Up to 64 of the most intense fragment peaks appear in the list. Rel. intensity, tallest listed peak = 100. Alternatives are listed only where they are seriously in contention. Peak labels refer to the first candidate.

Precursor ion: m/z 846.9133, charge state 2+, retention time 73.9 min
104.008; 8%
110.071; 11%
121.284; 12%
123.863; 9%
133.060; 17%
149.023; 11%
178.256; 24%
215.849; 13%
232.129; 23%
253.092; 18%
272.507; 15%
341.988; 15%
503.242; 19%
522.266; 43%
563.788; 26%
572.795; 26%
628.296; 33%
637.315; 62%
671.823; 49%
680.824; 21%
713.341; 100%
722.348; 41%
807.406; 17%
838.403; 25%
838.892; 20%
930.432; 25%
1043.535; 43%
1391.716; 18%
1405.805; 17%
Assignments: imm(H) 110.071, y1 133.060, y2 232.129, b2 253.092, b4 503.242, b9++ 522.266, b10-H2O++ 563.788, b10++ 572.795, b11-H2O++ 628.296, b11++ 637.315, b12-H2O++ 671.823, b12++ 680.824, b13-H2O++ 722.348, p-NH3++ 838.403, b8 930.432, b9 1043.535
Peptide call: HDLHLGQELTESTVN - 99%
Monoisotopic mass: 1691.8115 Da | Mass error: +0.3 ppm | Share of listed intensity explained: 63% | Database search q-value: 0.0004 | Measured neutral mass: 1691.812 Da | Termini: one end was not made by the enzyme

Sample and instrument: The sample: organism: Saccharomyces cerevisiae. The protease used was trypsin. Fragmentation was carried out by HCD.